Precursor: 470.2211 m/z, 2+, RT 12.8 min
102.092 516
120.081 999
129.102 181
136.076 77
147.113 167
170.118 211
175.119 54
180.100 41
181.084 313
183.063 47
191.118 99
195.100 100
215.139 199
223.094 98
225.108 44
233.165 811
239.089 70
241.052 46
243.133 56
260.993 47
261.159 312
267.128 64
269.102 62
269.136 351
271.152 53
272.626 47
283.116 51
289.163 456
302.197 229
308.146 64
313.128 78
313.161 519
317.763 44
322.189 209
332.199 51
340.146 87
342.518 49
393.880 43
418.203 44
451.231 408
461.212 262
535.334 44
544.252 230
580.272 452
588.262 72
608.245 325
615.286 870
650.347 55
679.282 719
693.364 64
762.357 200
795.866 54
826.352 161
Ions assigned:
m/z 175.119: y1 +R
m/z 289.163: y2 +N
m/z 461.212: y4 +GD
m/z 608.245: y5 +M[Oxidation]
m/z 679.282: y6 +A
m/z 340.146: y6 2+
m/z 826.352: y7 +F
m/z 261.159: b2 +LF
m/z 332.199: b3 +A
m/z 271.152: y2-H2O
m/z 544.252: y5-CH4SO
m/z 615.286: y6-CH4SO
m/z 308.146: y6-CH4SO 2+
m/z 762.357: y7-CH4SO
m/z 233.165: a2
m/z 120.081: F immonium
Best candidate: LFAM[Oxidation]GDNR - secure
Modifications: oxidation on M4
Precursor error: -0.4 ppm
Bond coverage: 6 of 7

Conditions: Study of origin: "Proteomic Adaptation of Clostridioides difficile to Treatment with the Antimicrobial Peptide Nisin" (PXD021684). The specimen is from Clostridioides difficile 630. Sonication lysis, membrane enrichment by ultracentrifugation with high-salt/carbonate washes, cytosolic supernatant; SDS-PAGE, lanes cut into slices, in-gel trypsin digestion; nanoLC C18 80 min gradient; cytosol on LTQ Orbitrap XL top5, membrane on Q Exactive top10. Conditions of this sample: strain: 630Δerm; genotype: wild type; material: cells; medium: brain heart infusion; treatment: none (control, before nisin); time: 0 min; extract: membrane fraction; method: Q Exactive, top10 DDA. Cleavage enzyme: trypsin. Fragmented using HCD.